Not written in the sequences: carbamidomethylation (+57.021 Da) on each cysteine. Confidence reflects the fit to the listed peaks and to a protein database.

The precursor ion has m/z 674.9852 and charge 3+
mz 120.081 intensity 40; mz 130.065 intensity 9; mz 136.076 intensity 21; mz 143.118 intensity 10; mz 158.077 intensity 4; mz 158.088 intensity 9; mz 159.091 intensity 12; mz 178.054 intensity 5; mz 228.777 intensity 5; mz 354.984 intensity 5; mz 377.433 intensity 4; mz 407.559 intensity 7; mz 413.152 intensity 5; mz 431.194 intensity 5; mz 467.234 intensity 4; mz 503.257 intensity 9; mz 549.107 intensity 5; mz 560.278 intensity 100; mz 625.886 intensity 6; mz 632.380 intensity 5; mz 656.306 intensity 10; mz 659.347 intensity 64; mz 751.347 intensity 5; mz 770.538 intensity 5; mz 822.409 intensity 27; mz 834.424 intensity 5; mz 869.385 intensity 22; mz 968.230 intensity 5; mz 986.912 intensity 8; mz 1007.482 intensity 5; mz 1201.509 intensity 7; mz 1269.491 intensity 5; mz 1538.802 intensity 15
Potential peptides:
#1 FGLNQQTDWCGPCRRK (60%)
Interpreted peaks: {"560.278": "b5+", "120.081": "imm. F", "159.091": "imm. W", "467.234": "y7++"}

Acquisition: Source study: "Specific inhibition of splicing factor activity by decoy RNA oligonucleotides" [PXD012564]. The material is from Homo sapiens. The sample: strain: HEK293; material: nuclear extract; extract: biotinylated RNA oligonucleotide pull-down. Protease: trypsin. Instrument | Q Exactive. Fragment peaks have been charge-reduced to 1+ wherever their charge could be determined.